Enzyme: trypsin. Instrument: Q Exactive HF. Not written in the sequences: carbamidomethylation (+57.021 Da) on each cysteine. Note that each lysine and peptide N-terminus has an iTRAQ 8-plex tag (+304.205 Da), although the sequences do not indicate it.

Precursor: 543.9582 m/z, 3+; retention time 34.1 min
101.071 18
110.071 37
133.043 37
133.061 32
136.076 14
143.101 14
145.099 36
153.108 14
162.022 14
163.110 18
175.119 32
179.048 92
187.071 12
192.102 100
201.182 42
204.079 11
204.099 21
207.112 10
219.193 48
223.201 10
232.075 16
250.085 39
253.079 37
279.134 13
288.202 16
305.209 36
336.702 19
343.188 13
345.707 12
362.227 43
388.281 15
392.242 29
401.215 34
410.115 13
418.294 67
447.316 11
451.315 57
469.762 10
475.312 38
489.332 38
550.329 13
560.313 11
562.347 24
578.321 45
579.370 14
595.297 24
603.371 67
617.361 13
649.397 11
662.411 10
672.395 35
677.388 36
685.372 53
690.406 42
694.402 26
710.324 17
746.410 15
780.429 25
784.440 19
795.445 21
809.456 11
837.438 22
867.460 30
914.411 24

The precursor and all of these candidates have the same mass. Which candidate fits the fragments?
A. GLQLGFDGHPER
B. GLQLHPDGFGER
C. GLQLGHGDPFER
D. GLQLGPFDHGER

Choice A, GLQLGFDGHPER.

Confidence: confident
Peak identities:
* 603.371 = b3+
* 475.312 = b2+
* 110.071 = imm H
* 401.215 = y3+
* 175.119 = y1+
* 914.411 = y8+
* 595.297 = y5+
* 101.071 = imm Q
* 710.324 = y6+